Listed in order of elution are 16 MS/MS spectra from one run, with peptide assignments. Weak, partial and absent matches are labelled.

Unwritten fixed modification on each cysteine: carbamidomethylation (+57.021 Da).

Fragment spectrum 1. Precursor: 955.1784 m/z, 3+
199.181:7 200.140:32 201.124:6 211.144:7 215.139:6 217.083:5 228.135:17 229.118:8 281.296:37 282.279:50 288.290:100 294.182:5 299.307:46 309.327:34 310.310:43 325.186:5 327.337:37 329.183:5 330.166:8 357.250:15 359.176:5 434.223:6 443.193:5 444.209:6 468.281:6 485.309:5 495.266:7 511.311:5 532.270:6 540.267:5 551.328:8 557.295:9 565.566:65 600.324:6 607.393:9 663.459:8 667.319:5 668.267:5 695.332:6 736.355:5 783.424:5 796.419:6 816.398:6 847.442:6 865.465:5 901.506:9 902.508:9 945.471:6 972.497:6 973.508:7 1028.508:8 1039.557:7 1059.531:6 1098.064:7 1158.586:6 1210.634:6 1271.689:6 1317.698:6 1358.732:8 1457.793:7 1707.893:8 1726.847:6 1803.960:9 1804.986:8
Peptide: NLTDLIDLCPHLVDDLLSTIDQPLK at M+2
Confidence: very likely
Bonds covered: 9 of 24 | Precursor neutral mass: 2862.513 Da (M+2 peak) | Stretches of unproven order: N1-L2, I6-C9, P10-L17, S18-I20, P23-K25
Peak labels:
200.140  a2
228.135  b2
329.183  b3
357.250  y3
444.209  b4
468.281  y4-NH3
485.309  y4
540.267  b5-NH3
557.295  b5
600.324  y5
901.506  y8
902.508  y16(2+)
972.497  b17-NH3(2+)
973.508  y17-H2O(2+)
1317.698  y23(2+)
1803.960  y16

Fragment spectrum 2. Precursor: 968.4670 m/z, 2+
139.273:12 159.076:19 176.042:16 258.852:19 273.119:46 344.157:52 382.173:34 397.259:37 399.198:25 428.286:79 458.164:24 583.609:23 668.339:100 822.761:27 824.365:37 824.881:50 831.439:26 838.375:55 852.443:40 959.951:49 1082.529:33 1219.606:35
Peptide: TGNAMIQHNHFASEHIK at M+1
Confidence: very likely
Bonds covered: 8 of 16 | Precursor neutral mass: 1934.919 Da (M+1 peak) | Stretches of unproven order: T1-G2, M5-Q7, N9-H10, F11-E14, I16-K17
Peak labels:
159.076  b2
273.119  b3
344.157  b4
397.259  y3
458.164  b5-NH3
831.439  y7
838.375  b15(2+)
1082.529  y9
1219.606  y10

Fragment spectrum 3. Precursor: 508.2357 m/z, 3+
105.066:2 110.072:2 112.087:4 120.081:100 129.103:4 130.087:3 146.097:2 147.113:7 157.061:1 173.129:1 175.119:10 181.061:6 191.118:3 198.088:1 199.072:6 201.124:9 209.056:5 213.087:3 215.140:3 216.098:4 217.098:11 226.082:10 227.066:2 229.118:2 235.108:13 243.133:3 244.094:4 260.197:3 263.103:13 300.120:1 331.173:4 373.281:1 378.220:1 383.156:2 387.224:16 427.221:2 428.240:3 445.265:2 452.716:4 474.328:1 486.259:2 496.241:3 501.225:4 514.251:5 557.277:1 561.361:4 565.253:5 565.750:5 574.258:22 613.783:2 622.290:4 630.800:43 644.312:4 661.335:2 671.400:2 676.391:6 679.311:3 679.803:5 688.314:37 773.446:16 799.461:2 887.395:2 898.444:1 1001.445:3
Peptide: FDLENNESENRR
Confidence: near certain
Bonds covered: 7 of 11 | Precursor neutral mass: 1521.685 Da | Stretches of unproven order: E4-N5, N6-E7, S8-E9, N10-R11
Peak labels:
112.087  immonium R-NH3
120.081  immonium F
175.119  y1
201.124  DL-CO internal
215.140  LE-CO internal
216.098  EN-CO internal
226.082  EN-H2O internal
229.118  DL internal
235.108  a2
243.133  LE internal
244.094  EN internal
263.103  b2
331.173  y5(2+)
428.240  y3-NH3
445.265  y3
452.716  y7(2+)
501.225  y8-NH3(2+)
557.277  y4-NH3
565.253  y9-H2O(2+)
565.750  y9-NH3(2+)
574.258  y9(2+)
622.290  y10-NH3(2+)
630.800  y10(2+)
644.312  y5-NH3
661.335  y5
679.311  y11-H2O(2+)
679.803  y11-NH3(2+)
688.314  y11(2+)
887.395  y7-NH3
1001.445  y8-NH3

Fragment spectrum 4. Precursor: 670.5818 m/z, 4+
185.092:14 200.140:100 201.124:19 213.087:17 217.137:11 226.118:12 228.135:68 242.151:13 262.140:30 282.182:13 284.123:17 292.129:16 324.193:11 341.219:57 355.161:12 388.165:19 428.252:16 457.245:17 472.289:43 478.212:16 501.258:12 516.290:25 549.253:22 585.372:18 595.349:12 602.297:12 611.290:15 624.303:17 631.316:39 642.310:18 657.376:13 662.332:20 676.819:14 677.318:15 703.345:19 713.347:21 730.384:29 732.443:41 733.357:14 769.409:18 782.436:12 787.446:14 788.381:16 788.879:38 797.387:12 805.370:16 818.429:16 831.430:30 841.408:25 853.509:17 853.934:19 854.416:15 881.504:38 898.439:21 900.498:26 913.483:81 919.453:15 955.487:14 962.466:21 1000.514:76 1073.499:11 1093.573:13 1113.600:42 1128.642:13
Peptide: SPQESLAQMIQLMHEHGVLATDDK at M+1
Confidence: near certain
Bonds covered: 15 of 23 | Precursor neutral mass: 2678.298 Da (M+1 peak) | Stretches of unproven order: S1-P2, Q3-L6, H14-E15, G17-V18, T21-D22, D23-K24
Peak labels:
185.092  b2
262.140  y2
341.219  GVLA internal
355.161  PQE internal
478.212  y4
549.253  y5
602.297  y11-H2O(2+)
611.290  y11(2+)
624.303  b6-H2O
642.310  b6
662.332  y6
676.819  y12(2+)
677.318  y12(2+) iso1
713.347  b7
733.357  y13(2+)
788.381  y14-H2O(2+)
788.879  b14-H2O(2+)
797.387  y14(2+)
818.429  y8
841.408  b8
853.934  y15(2+)
919.453  y16(2+)
955.487  y9

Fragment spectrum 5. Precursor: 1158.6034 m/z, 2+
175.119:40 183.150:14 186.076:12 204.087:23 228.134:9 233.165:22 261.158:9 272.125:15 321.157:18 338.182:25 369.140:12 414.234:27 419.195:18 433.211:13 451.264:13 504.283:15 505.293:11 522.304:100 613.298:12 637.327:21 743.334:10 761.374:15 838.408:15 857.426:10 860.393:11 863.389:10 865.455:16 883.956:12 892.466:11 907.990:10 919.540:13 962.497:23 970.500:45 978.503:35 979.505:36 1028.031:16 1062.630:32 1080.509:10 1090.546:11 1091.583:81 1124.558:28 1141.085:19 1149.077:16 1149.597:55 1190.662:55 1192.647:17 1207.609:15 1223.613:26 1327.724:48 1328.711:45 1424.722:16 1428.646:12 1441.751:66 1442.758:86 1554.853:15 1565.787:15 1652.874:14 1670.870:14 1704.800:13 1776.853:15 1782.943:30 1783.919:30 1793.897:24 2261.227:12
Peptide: FIDGVNNINHVLNNIDAIYR at M+2
Confidence: toss-up
Competing matches: FIDGVNN(deam)INHVLNNIDAIYR at M+1 (long shot); FIDGVN(deam)NINHVLNNIDAIYR at M+1 (long shot)
The extra dalton could be deamidation or an isotope peak.
Precursor neutral mass: 2315.192 Da (M+2 peak)
Peak labels, taking the likeliest candidate:
175.119  y1
228.134  NI internal
233.165  a2
261.158  b2
272.125  DGV internal
321.157  y2-NH3
338.182  y2
433.211  b4
451.264  y3
522.304  y4
637.327  y5
743.334  b7-NH3
978.503  y8
979.505  y8 iso1
1091.583  y9
1124.558  b10
1149.077  prec-NH3(2+)
1190.662  y10
1223.613  b11
1327.724  y11
1424.722  y12-NH3
1441.751  y12
1442.758  y12 iso1
1554.853  y13
1782.943  y15

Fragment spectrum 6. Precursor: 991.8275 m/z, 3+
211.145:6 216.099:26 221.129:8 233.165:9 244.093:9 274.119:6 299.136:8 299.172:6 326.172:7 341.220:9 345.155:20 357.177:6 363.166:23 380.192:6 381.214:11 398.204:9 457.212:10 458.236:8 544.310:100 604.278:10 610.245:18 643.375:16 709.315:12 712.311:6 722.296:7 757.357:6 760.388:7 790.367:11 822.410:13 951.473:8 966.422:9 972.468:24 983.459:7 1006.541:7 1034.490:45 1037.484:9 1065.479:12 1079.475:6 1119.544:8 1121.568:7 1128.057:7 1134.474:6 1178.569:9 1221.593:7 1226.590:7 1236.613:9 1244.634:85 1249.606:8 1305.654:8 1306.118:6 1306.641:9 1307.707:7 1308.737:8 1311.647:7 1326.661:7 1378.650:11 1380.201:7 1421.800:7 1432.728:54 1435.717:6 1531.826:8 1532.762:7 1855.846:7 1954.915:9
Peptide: NTFINELVEDEHVPVDDSYLVPNSVK at M+1
Confidence: very likely
Bonds covered: 9 of 25 | Precursor neutral mass: 2972.461 Da (M+1 peak) | Stretches of unproven order: N1-T2, I4-H12, P14-V15, S18-L20, P22-K26
Peak labels:
216.099  b2
299.136  PNS internal
345.155  b3-H2O
357.177  INE internal
363.166  b3
398.204  VPNS internal
458.236  b4-H2O
544.310  y5
643.375  y6
1006.541  y9
1121.568  y10
1236.613  y11
1305.654  y23(2+)
1311.647  b23-H2O(2+)
1432.728  y13
1531.826  y14

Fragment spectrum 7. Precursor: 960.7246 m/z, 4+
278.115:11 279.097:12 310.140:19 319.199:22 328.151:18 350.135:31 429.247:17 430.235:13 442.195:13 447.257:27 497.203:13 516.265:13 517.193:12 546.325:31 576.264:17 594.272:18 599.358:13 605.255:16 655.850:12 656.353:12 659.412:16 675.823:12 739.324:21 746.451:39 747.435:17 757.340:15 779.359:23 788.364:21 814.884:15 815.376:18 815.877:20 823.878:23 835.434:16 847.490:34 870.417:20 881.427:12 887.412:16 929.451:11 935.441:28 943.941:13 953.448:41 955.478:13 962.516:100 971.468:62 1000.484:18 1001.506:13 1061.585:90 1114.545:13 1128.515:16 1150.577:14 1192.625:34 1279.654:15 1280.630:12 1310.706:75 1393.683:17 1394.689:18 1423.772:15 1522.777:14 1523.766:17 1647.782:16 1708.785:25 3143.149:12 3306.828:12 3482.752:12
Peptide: EPHMVYLTPETNYAIGSIIGEENSMVDTSLVQTAK at M+2
Confidence: very likely
Bonds covered: 18 of 34 | Precursor neutral mass: 3838.869 Da (M+2 peak) | Stretches of unproven order: E1-V5, P9-Y13, I15-I19, G20-E22, T33-K35
Peak labels:
278.115  NY internal
310.140  TPE-H2O internal
319.199  y3
328.151  TPE internal
429.247  y4-H2O
430.235  y4-NH3
442.195  PETN internal
447.257  y4
546.325  y5
576.264  b5-H2O
594.272  b5
605.255  PETNY internal
659.412  y6
739.324  b6-H2O
746.451  y7
757.340  b6
779.359  b13-H2O(2+)
788.364  b13(2+)
814.884  b14-H2O(2+)
815.376  b14-NH3(2+)
815.877  b14-NH3(2+) iso1
823.878  b14(2+)
847.490  y8
870.417  b7
943.941  b17-NH3(2+)
953.448  b8-H2O
962.516  y9
971.468  b8
1000.484  b18-NH3(2+)
1061.585  y10
1192.625  y11
1279.654  y12
1393.683  y13
1394.689  y13 iso1
1708.785  y16

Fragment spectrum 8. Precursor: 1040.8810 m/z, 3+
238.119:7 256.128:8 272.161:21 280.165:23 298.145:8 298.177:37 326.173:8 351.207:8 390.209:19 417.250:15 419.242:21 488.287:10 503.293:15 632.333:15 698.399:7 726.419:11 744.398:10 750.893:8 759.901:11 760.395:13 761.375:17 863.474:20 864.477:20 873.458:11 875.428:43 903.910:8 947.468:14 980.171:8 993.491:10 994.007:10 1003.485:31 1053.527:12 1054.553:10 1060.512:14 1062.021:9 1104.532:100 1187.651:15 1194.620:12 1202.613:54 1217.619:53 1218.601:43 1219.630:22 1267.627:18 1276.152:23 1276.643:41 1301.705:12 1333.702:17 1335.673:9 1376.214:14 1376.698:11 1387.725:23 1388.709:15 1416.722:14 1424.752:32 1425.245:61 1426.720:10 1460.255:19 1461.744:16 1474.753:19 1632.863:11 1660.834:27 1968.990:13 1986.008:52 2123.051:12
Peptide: SIAPSLFPALHPIDWSGIITQNEELSQR at M+1
Confidence: near certain
Bonds covered: 18 of 27 | Precursor neutral mass: 3119.621 Da (M+1 peak) | Stretches of unproven order: S1-I2, S5-L6, P8-L10, P12-D14, G17-I18, S26-R28
Peak labels:
238.119  APS-H2O internal
256.128  APS internal
272.161  b3
280.165  PSL-H2O internal
298.177  PSL internal
326.173  PID internal
351.207  b4-H2O
390.209  y3
419.242  PALH internal
503.293  y4
632.333  y5
698.399  b7-H2O
761.375  y6
875.428  y7
993.491  y17(2+)
1003.485  y8
1053.527  y18-NH3(2+)
1062.021  y18(2+)
1104.532  y9
1202.613  y21(2+)
1217.619  y10
1267.627  y22-NH3(2+)
1276.152  y22(2+)
1276.643  y22(2+) iso1
1376.214  y24(2+)
1387.725  y12
1424.752  y25(2+)
1425.245  y25(2+) iso1
1460.255  y26(2+)
1474.753  y13
1660.834  y14
1968.990  y17-NH3
1986.008  y17
2123.051  y18

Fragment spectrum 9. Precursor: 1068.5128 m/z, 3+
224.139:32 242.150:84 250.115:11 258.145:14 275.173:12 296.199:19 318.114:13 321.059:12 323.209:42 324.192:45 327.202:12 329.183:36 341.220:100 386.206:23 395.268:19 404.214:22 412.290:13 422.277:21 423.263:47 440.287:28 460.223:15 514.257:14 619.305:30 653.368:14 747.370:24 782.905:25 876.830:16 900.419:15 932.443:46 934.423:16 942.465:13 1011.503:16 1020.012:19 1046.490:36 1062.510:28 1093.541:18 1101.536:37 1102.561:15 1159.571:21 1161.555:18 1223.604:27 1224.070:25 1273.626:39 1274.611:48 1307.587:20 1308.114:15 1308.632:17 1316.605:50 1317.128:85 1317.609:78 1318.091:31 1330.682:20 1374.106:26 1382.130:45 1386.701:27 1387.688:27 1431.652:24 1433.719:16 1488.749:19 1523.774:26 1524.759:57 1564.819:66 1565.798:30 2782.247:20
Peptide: QLVVMGEMNYGENTIHIN(deam)INGQQSQEQK
Confidence: long shot
Competing matches: QLVVMGEMNYGEN(deam)TIHININGQQSQEQK (long shot); QLVVMGEMNYGENTIHININGQQSQEQK at M+1 (long shot)
Precursor neutral mass: 3202.517 Da
Peak labels, taking the likeliest candidate:
224.139  b2-H2O
242.150  b2
258.145  y2-NH3
275.173  y2
318.114  MGE internal
323.209  b3-H2O
324.192  b3-NH3
329.183  NTI internal
341.220  b3
386.206  y3-H2O
404.214  y3
422.277  b4-H2O
423.263  b4-NH3
440.287  b4
514.257  y4-H2O
619.305  y5
747.370  y6
900.419  b16-NH3(2+)
932.443  y8
1020.012  y18(2+)
1046.490  y9
1062.510  prec-H2O(3+)
1101.536  y19(2+)
1159.571  y10
1224.070  y21(2+)
1274.611  y11
1308.114  y23-H2O(2+)
1374.106  y24-NH3(2+)
1387.688  y12
1524.759  y13
2782.247  b25-H2O

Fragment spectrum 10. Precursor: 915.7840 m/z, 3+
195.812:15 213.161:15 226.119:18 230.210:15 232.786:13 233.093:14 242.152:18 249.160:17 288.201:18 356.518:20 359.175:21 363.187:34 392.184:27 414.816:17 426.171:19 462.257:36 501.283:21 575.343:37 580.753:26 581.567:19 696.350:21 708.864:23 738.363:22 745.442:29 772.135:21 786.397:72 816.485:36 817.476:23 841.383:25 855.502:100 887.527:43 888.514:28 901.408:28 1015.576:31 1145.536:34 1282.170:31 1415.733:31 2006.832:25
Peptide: IYDFMGLLECSPTSDGAAAAVLVSEK at M+1
Confidence: very likely
Bonds covered: 9 of 25 | Precursor neutral mass: 2744.330 Da (M+1 peak) | Stretches of unproven order: I1-D3, F4-S11, P12-D15, G16-A17, A20-V21, S24-K26
Peak labels:
242.152  AAV internal
249.160  a2
363.187  y3
392.184  b3
462.257  y4
575.343  y5
745.442  y7
816.485  y8
887.527  y9
1015.576  y11
1415.733  y15

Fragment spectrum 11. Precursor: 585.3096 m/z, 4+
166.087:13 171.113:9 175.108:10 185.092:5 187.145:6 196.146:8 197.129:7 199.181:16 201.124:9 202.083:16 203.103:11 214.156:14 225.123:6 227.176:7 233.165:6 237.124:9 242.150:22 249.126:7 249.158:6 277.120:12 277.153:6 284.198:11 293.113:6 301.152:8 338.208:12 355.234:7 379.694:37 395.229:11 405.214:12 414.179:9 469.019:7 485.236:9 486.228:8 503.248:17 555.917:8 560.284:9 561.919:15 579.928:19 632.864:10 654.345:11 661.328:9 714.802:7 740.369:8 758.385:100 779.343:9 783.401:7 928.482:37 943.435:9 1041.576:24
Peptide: TTSNVFEYLQLLGLPTHFEK at M+1
Confidence: very likely
Bonds covered: 8 of 19 | Precursor neutral mass: 2337.209 Da (M+1 peak) | Stretches of unproven order: S3-V5, F6-E7, Y8-L11, G13-L14, H17-K20
Peak labels:
171.113  LG internal
175.108  a2
185.092  b2-H2O
199.181  LL-CO internal
202.083  SN internal
203.103  b2
214.156  LQ-CO internal
227.176  LL internal
242.150  LQ internal
249.158  YL-CO internal
277.120  FE internal
277.153  YL internal
284.198  LLG internal
293.113  EY internal
301.152  SNV internal
355.234  LQL internal
379.694  y6(2+)
405.214  y3-H2O
414.179  HFE internal
485.236  b5-H2O
486.228  b5-NH3
503.248  b5
560.284  y4
632.864  y11-H2O(2+)
661.328  y5
740.369  y6-H2O
758.385  y6
779.343  b7
928.482  y8
1041.576  y9

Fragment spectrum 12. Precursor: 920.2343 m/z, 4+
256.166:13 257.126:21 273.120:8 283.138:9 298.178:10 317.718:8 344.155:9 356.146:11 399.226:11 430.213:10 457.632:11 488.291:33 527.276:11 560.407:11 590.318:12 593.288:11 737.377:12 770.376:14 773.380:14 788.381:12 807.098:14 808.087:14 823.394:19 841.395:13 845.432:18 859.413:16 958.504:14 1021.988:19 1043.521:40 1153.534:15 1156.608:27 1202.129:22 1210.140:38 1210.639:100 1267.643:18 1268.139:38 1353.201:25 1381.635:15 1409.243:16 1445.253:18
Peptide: LTTESANAAIAVDPFNFSAHVLHLLGTNGPEPMIK at M+2
Confidence: toss-up
Precursor neutral mass: 3676.908 Da (M+2 peak)
Peak labels:
256.166  AAI internal
257.126  ANA internal
273.120  SAN internal
298.178  b3-H2O
344.155  SANA internal
399.226  IAVD internal
488.291  y4
770.376  b8-H2O
788.381  b8
807.098  y22(3+)
841.395  b9-H2O
845.432  y23(3+)
859.413  b9
1043.521  b11
1156.608  y11
1210.140  y22(2+)
1210.639  y22(2+) iso1
1267.643  y23(2+)
1268.139  y23(2+) iso1
1409.243  y26(2+)

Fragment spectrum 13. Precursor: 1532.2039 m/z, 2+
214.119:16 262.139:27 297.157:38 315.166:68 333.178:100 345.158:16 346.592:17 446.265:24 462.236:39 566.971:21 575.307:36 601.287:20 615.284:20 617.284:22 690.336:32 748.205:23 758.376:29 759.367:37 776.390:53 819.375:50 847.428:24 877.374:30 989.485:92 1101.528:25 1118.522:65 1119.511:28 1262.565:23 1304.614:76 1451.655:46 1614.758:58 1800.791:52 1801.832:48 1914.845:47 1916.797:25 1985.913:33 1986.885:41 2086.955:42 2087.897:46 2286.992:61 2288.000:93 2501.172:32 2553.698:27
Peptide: NSIFTNVAETANGEYFWEGLEDEIADK at M+1
Confidence: very likely
Bonds covered: 19 of 26 | Precursor neutral mass: 3062.393 Da (M+1 peak) | Stretches of unproven order: N1-I3, T5-V7, G13-E14, G19-L20, D26-K27
Peak labels:
214.119  NV internal
262.139  y2
297.157  b3-H2O
315.166  b3
333.178  y3
446.265  y4
462.236  b4
575.307  y5
690.336  y6
758.376  b7-H2O
759.367  b7-NH3
776.390  b7
819.375  y7
847.428  b8
989.485  y9
1118.522  y10
1304.614  y11
1451.655  y12
1614.758  y13
1800.791  y15
1914.845  y16
1985.913  y17
2086.955  y18
2286.992  y20
2288.000  y20 iso1

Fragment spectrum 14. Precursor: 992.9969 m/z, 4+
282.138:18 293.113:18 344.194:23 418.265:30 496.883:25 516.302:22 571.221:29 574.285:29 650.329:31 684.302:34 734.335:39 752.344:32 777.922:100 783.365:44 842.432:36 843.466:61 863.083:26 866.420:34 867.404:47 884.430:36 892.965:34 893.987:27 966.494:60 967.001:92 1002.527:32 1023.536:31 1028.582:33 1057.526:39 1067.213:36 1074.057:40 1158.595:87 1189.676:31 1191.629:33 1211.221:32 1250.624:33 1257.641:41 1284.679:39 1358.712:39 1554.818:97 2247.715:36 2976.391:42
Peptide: YEGSLTTPPCSEIVTWTIFTEPVTVTHDQLELFR at M+2
Confidence: very likely
Bonds covered: 10 of 33 | Precursor neutral mass: 3967.958 Da (M+2 peak) | Stretches of unproven order: Y1-E2, G3-T7, P8-I18, P22-V23, H27-R34
Peak labels:
293.113  b2
571.221  PPCSE internal
684.302  PPCSEI internal
734.335  b7-H2O
752.344  b7
777.922  y13(2+)
842.432  y14(2+)
892.965  y15(2+)
966.494  y16(2+)
967.001  y16(2+) iso1
1057.526  y8
1158.595  y9
1257.641  y10
1358.712  y11
1554.818  y13

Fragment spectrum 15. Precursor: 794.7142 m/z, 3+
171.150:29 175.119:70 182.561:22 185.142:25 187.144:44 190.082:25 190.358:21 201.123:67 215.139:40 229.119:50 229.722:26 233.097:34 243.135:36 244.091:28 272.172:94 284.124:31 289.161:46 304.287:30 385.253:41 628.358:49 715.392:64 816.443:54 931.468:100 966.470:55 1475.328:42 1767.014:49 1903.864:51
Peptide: MTLEAIASWMNAMDTSGWIPR at M+1
Confidence: very likely
Bonds covered: 8 of 20 | Precursor neutral mass: 2381.121 Da (M+1 peak) | Stretches of unproven order: M1-T2, L3-M13, G17-W18
Peak labels:
175.119  y1
187.144  TL-CO internal
215.139  TL internal
233.097  b2
243.135  LE internal
272.172  y2
385.253  y3
628.358  y5
715.392  y6
816.443  y7
931.468  y8

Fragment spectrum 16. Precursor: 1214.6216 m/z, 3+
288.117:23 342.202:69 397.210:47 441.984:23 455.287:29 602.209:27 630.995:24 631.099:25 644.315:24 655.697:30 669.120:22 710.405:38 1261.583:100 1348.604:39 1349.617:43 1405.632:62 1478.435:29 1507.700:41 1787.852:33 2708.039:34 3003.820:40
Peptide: DLIIPLADVLTPNAFELGELTGSPIETEEDCLR at M+1
Confidence: toss-up
Precursor neutral mass: 3640.843 Da (M+1 peak)
Peak labels:
342.202  b3
397.210  PLAD internal
455.287  b4
1261.583  y10
1348.604  y11
1349.617  y11 iso1
1405.632  y12

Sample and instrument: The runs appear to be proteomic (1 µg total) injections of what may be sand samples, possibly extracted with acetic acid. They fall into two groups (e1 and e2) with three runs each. Cleaved with trypsin. The technique used to fragment the peptides was HCD.